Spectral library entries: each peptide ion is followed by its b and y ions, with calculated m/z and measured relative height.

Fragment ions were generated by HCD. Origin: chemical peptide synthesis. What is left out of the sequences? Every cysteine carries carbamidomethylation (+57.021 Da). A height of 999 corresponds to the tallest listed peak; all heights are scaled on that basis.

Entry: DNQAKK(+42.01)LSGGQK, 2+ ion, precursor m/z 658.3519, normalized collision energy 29
147.113	569 (y1)
230.077	190 (b2)
275.171	190 (y2)
332.193	110 (y3)
358.136	420 (b3)
389.214	210 (y4)
429.173	250 (b4)
476.246	549 (y5)
479.788	70 (y9^2)
543.817	190 (y10^2)
589.330	410 (y6)
600.838	999 (y11^2)
727.373	180 (b6)
759.436	639 (y7)
840.457	150 (b7)
887.531	450 (y8)
927.489	50 (b8)
958.568	539 (y9)
1086.627	50 (y10)

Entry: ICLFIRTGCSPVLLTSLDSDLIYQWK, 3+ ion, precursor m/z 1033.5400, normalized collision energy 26
147.113	250 (y1)
274.122	333 (b2)
333.192	666 (y2)
387.206	166 (b3)
461.251	166 (y3)
604.799	166 (b10^2)
624.314	999 (y4)
647.359	166 (b5)
653.326	250 (b11^2)
702.860	916 (b12^2)
737.398	333 (y5)
759.402	666 (b13^2)
803.460	83 (b6)
815.944	333 (b14^2)
866.468	333 (b15^2)
965.509	166 (y7)
966.526	83 (b17^2)
1024.039	250 (b18^2)
1052.541	583 (y8)
1121.559	250 (b9)
1125.069	166 (b20^2)
1167.568	999 (y9)
1208.591	416 (b10)
1280.652	500 (y10)
1367.684	583 (y11)
1404.713	500 (b12)
1468.732	666 (y12)
1517.797	333 (b13)
1630.881	166 (b14)
1694.900	166 (y14)

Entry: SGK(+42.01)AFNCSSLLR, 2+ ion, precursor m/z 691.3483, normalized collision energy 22
175.119	300 (y1)
288.203	230 (y2)
315.166	919 (b3)
386.203	559 (b4)
401.287	100 (y3)
488.319	140 (y4)
533.272	320 (b5)
575.351	170 (y5)
619.322	470 (y10^2)
647.315	110 (b6)
647.832	60 (y11^2)
735.382	370 (y6)
807.345	50 (b7)
849.425	599 (y7)
894.377	50 (b8)
996.493	909 (y8)
1067.530	999 (y9)
1207.578	150 (b11)

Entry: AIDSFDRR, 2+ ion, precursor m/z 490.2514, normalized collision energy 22
175.119	120 (y1)
185.128	100 (b2)
300.155	70 (b3)
331.220	999 (y2)
340.677	919 (y5^2)
387.187	60 (b4)
398.191	140 (y6^2)
454.733	20 (y7^2)
649.283	539 (b6)
795.374	70 (y6)
805.384	80 (b7)

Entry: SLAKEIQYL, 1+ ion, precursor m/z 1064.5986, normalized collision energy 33
201.123	150 (b2)
272.160	120 (b3)
400.255	210 (b4)
529.298	999 (b5)
642.382	569 (b6)
770.441	260 (b7)
793.445	160 (y6)
864.483	100 (y7)
933.504	170 (b8)

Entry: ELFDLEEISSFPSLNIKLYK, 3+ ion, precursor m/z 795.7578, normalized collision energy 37
147.113	140 (y1)
243.134	629 (b2)
310.176	250 (y2)
390.202	40 (b3)
423.260	140 (y3)
446.287	20 (y7^2)
489.803	20 (y8^2)
505.229	200 (b4)
538.329	420 (y9^2)
551.355	340 (y4)
611.863	80 (y10^2)
618.313	60 (b5)
664.439	100 (y5)
698.895	20 (y12^2)
747.356	80 (b6)
755.437	10 (y13^2)
778.482	170 (y6)
876.399	90 (b7)
891.566	110 (y7)
978.598	190 (y8)
1075.651	999 (y9)
1222.719	140 (y10)
1309.751	120 (y11)
1396.783	200 (y12)
1509.868	40 (y13)

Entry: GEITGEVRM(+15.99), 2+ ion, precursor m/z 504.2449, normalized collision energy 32
166.053	130 (y1)
187.071	370 (b2)
300.155	100 (b3)
304.147	20 (y5^2)
322.154	50 (y2)
354.671	40 (y6^2)
401.203	100 (b4)
411.213	30 (y7^2)
421.223	170 (y3)
550.265	90 (y4)
607.287	739 (y5)
708.334	999 (y6)
821.419	180 (y7)
842.437	30 (b8)

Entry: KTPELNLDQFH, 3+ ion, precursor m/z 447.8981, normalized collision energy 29
156.077	999 (y1)
230.150	187 (b2)
303.145	487 (y2)
327.203	100 (b3)
431.204	250 (y3)
456.245	750 (b4)
546.231	925 (y4)
556.772	75 (y9^2)
569.329	250 (b5)
659.315	375 (y5)
683.372	325 (b6)
773.358	150 (y6)

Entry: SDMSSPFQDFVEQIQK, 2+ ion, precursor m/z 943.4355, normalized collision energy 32
147.113	290 (y1)
203.066	430 (b2)
275.171	380 (y2)
334.107	380 (b3)
388.255	350 (y3)
421.139	190 (b4)
516.314	380 (y4)
645.357	649 (y5)
689.854	410 (y11^2)
733.370	160 (y12^2)
744.425	400 (y6)
891.493	529 (y7)
1006.520	539 (y8)
1134.579	470 (y9)
1281.647	400 (y10)
1378.700	999 (y11)
1465.732	150 (y12)

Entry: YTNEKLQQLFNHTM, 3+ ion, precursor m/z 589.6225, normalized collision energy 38
150.058	451 (y1)
251.106	677 (y2)
265.118	634 (b2)
379.161	86 (b3)
388.165	999 (y3)
502.208	709 (y4)
508.204	226 (b4)
649.276	784 (y5)
749.383	161 (b6)
762.360	483 (y6)
802.398	129 (y13^2)
890.419	172 (y7)
1018.477	258 (y8)
1131.562	322 (y9)
1259.656	118 (y10)

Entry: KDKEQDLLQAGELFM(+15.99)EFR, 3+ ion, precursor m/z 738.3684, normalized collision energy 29
175.119	565 (y1)
226.119	130 (y3^2)
244.129	130 (b2)
315.166	87 (b5^2)
322.187	348 (y2)
372.224	43 (b3)
372.680	87 (b6^2)
373.171	174 (y5^2)
429.222	304 (b7^2)
429.713	217 (y6^2)
451.230	217 (y3)
485.764	217 (b8^2)
501.267	130 (b4)
549.793	304 (b9^2)
558.263	87 (y9^2)
585.312	174 (b10^2)
598.265	434 (y4)
622.292	87 (y10^2)
629.325	217 (b5)
678.344	348 (b12^2)
678.834	174 (y11^2)
734.886	87 (b13^2)
735.376	87 (y12^2)
744.352	217 (b6)
745.334	999 (y5)
808.420	43 (b14^2)
857.436	521 (b7)
858.418	695 (y6)
970.520	434 (b8)
985.488	130 (y16^2)
987.460	217 (y7)
1044.482	912 (y8)
1098.579	130 (b9)
1115.519	652 (y9)
1243.578	174 (y10)